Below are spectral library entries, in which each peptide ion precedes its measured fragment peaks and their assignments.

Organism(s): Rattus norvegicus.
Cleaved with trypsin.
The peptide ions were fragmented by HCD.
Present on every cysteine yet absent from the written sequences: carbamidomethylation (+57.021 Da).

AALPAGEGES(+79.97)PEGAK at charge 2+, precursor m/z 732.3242
moz: 129.103, y: 7, ion: y1-H2O+ | moz: 141.103, y: 6, ion: internal-PA-CO
moz: 143.082, y: 7, ion: b2+ | moz: 147.113, y: 5, ion: y1+
moz: 160.044, y: 2 | moz: 169.098, y: 6, ion: internal-PA
moz: 178.054, y: 3 | moz: 201.125, y: 2, ion: y2-NH3+
moz: 210.027, y: 2 | moz: 211.146, y: 6, ion: internal-LP
moz: 226.120, y: 2, ion: internal-PAG | moz: 256.168, y: 8, ion: b3+
moz: 275.172, y: 3, ion: y3+ | moz: 355.163, y: 6, ion: internal-PAGE
moz: 444.255, y: 5 | moz: 445.012, y: 30
moz: 445.120, y: 19 | moz: 445.239, y: 21
moz: 446.094, y: 6 | moz: 446.235, y: 8
moz: 501.271, y: 9, ion: y5+ | moz: 555.761, y: 23, ion: y12-H3PO4++
moz: 560.278, y: 4 | moz: 604.748, y: 100, ion: y12++
moz: 612.298, y: 5, ion: y13-H3PO4++ | moz: 614.225, y: 2
moz: 640.816, y: 7 | moz: 642.297, y: 4
moz: 659.349, y: 2 | moz: 661.289, y: 19, ion: y13++
moz: 668.268, y: 2, ion: y6+ | moz: 730.436, y: 24
moz: 734.311, y: 10 | moz: 854.339, y: 9, ion: y8+
moz: 942.419, y: 2, ion: y10-H3PO4+ | moz: 1040.409, y: 8, ion: y10+
moz: 1041.395, y: 3 | moz: 1110.512, y: 10, ion: y12-H3PO4+
moz: 1111.467, y: 7 | moz: 1208.491, y: 20, ion: y12+
Probability correct: 98%